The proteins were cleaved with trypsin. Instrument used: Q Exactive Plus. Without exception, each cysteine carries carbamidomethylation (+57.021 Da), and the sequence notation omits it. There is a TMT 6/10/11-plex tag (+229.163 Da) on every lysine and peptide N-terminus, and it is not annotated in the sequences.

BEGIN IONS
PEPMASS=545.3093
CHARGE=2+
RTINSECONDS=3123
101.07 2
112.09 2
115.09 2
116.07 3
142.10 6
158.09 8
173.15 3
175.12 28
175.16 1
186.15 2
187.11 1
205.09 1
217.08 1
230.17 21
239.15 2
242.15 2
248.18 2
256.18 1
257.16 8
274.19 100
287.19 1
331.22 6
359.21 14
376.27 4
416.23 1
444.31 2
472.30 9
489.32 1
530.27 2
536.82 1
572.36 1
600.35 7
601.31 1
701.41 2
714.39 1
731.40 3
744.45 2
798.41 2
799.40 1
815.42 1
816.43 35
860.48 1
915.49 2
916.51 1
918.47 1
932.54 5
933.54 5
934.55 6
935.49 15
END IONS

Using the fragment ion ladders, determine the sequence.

The precursor has m/z 545.3093 and charge 2+, which gives a neutral mass of 1088.604 Da.

For the y series, read from the C-terminus and start from water plus a proton (19.018):
y1 175.12: +156.10 = R
y2 274.19: +99.07 = V
y(n) 731.40: +457.21 = a stretch that the mass alone does not identify
What is left from the last y ion to MH+: 358.21 = E with the terminal +229.16

Start at 1.007 (a proton) and follow the b series from the N-terminus:
b1 359.21: +358.20 = E with the terminal +229.16
b2 472.30: +113.09 = L/I
b3 600.35: +128.05 = Q
b4 701.41: +101.06 = T
b5 816.43: +115.02 = D
b6 915.49: +99.06 = V
From the final b ion to the full peptide (MH+, water subtracted): 156.11 = R

This spectrum was matched to ELQTDVR, which has a computed mass of 1088.603 Da. The steps do not tell L from I, so the letters chosen there are not shown by the ladders.

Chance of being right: 0.98
Fragment assignments: imm Q 101.07 | imm R-NH3 112.09 | y1-NH3 158.09 | y1 175.12 | int TD 217.08 | cleaved tag 230.17 | int LQ 242.15 | y2-H2O 256.18 | y2-NH3 257.16 | y2 274.19 | a1 331.22 | b1 359.21 | a2 444.31 | b2 472.30 | a3 572.36 | b3 600.35 | b4 701.41 | y6 731.40 | b5-NH3 799.40 | b5 816.43 | b6 915.49